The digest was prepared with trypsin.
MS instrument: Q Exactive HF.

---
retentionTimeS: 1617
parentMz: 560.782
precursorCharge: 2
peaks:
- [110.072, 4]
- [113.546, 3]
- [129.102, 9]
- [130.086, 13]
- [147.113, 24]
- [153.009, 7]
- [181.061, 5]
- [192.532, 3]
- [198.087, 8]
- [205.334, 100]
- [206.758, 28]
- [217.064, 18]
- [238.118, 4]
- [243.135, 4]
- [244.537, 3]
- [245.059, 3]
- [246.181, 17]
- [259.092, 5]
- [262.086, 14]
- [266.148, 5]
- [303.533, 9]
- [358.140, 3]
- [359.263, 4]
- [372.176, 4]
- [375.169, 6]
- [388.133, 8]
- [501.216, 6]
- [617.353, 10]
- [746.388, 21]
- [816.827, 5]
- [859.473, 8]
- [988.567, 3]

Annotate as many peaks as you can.
y1 = 147.113; y2 = 246.181; y3 = 359.263; y5 = 617.353; y6 = 746.388; y7 = 859.473; b2 = 262.086; b3 = 375.169; y1-H2O = 129.102; y1-NH3 = 130.086; b2-CH4SO = 198.087; b2-NH3 = 245.059; b3-NH3 = 358.140; IEE internal = 372.176; EEE internal = 388.133; IEEE internal = 501.216

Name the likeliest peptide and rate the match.
- M[Oxidation]NIEEEIVK | confident, 99%

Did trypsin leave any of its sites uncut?
It has none.

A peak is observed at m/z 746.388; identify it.
m/z 746.388 = y6; the last 6 residues (EEEIVK), charge 1+.